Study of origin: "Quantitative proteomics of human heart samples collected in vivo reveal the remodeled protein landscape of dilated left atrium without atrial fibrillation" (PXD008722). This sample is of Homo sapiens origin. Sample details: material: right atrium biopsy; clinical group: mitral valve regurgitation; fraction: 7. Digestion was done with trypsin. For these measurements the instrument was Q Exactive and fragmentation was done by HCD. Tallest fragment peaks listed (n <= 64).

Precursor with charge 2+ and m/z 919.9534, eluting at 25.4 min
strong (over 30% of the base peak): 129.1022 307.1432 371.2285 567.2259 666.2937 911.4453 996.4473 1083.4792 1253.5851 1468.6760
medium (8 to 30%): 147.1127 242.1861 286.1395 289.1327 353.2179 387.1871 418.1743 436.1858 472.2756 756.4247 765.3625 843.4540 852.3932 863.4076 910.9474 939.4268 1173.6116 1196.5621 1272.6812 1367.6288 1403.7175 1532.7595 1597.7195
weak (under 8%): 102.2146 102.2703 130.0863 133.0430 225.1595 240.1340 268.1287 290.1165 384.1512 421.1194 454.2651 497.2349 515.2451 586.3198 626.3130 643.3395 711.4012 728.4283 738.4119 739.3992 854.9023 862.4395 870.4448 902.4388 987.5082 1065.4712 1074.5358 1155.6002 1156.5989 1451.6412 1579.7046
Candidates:
- LKETNGLSGSSVVMEC(cam)K	very strong
Modified residues: carbamidomethylation on C16 | Elemental formula: C75H131N21O28S2 | Share of listed intensity explained: 92% | Backbone bonds with an ion: 16 of 16 | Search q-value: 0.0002 | Protein's organism: Homo sapiens
Peaks accounted for:
y1-H2O 129.10
y10 1083.48
y2 307.14
y4 567.23
y9 996.45
y5 666.29
y12 1253.59
b3 371.23
precursor-NH3++ 911.45
y14 1468.68
b2 242.19
y15 1597.72
y13 1367.63
y3 436.19
y3-H2O 418.17
precursor-H2O++ 910.95
y16++ 863.41
y11 1196.56
b7 756.42
b13 1272.68
b12 1173.61
y7 852.39
y8 939.43
y1 147.11
b15 1532.76
b4 472.28
b8 843.45
b3-H2O 353.22
y6 765.36
y2-H2O 289.13
b14 1403.72
b6-NH3 626.31
b5 586.32
b6 643.34
b7-NH3 739.40
y15-H2O 1579.70
a7 728.43
immonium C(cam) 133.04
y1-NH3 130.09
int. MEC(cam) 421.12
y16-NH3++ 854.90
b12-H2O 13C 1156.60
b12-H2O 1155.60
b11 1074.54
b2-NH3 225.16
y2-NH3 290.12
b4-H2O 454.27
b10 987.51
y14-NH3 1451.64
y10-H2O 1065.47
b7-H2O 738.41